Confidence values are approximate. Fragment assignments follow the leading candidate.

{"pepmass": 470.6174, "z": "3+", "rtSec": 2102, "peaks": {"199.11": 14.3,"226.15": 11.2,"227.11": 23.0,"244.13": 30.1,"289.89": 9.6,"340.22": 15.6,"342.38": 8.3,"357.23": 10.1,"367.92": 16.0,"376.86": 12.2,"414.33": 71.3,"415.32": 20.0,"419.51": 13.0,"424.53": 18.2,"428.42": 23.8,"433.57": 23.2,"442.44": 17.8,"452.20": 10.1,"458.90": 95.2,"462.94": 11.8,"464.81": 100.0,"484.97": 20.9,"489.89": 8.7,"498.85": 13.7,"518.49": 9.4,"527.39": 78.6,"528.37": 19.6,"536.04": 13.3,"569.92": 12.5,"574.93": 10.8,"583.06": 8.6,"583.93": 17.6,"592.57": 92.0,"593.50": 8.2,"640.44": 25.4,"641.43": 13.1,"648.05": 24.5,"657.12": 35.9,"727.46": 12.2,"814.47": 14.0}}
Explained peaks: 199.11 [a2]; 226.15 [y2-H2O]; 227.11 [b2]; 244.13 [y2]; 340.22 [b3]; 342.38 [b6++]; 357.23 [y3]; 376.86 [b7-H2O++]; 414.33 [y4]; 415.32 [y4 13C]; 442.44 [b8++]; 462.94 [y9-H2O++]; 464.81 [parent-H2O+++]; 489.89 [b9-H2O++]; 498.85 [b9++]; 518.49 [b10-H2O++]; 527.39 [y5]; 528.37 [y5 13C]; 536.04 [y10++]; 574.93 [b11-H2O++]; 592.57 [y11++]; 640.44 [y6]; 641.43 [y6 13C]; 657.12 [y12++]; 727.46 [y7]; 814.47 [y8]
First choice: PELKQSSLLGLPK
Est. probability: 0.99
Other contenders: none close
Modified residues: none
Chemical formula: C64H112N16O19
Monoisotopic mass: 1408.8290 Da
Mass error: +1.0 ppm
Explained intensity: 70%
Backbone bonds with an ion: 10 of 12
Neutral mass: 1408.830 Da
Cleavage: one end was not made by the enzyme

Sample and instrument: Sample details: run type: standard; material: synthetic tryptic peptide pool. The mass spectrometer used was Orbitrap Fusion ETD, with CID as the fragmentation method. Fragments were measured at unit resolution, so match them within 0.5 m/z. Source: synthetic peptides.